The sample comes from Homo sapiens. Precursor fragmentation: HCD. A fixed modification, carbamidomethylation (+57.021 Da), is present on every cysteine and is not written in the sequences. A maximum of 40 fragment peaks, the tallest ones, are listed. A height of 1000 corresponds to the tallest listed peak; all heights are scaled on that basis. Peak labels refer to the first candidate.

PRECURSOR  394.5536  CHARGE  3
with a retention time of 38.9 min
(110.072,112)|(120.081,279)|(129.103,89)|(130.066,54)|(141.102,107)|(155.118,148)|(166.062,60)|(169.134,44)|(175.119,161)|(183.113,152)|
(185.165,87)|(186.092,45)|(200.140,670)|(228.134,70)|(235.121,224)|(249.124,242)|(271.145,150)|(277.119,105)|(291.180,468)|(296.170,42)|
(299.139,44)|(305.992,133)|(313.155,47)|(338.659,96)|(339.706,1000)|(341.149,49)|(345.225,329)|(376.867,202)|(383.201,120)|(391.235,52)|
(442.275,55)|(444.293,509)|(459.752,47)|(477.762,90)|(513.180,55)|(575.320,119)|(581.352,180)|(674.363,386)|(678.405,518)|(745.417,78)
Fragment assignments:
175.119,y1
345.225,y3
444.293,y4
581.352,y5
291.180,y5++
678.405,y6
339.706,y6++
477.762,y8++
228.134,b2
200.140,a2
235.121,int. PH
249.124,int. FE-CO
277.119,int. FE
110.072,imm H
120.081,imm F
ID: NIFEPHVAVR (99%)
Modified residues: none | Error: +3.1 ppm | Matched intensity: 67% | Cleavages seen: 6 of 9 | Protein: Small ribosomal subunit protein uS2m (MRPS2, Q9Y399) | Taxon: Homo sapiens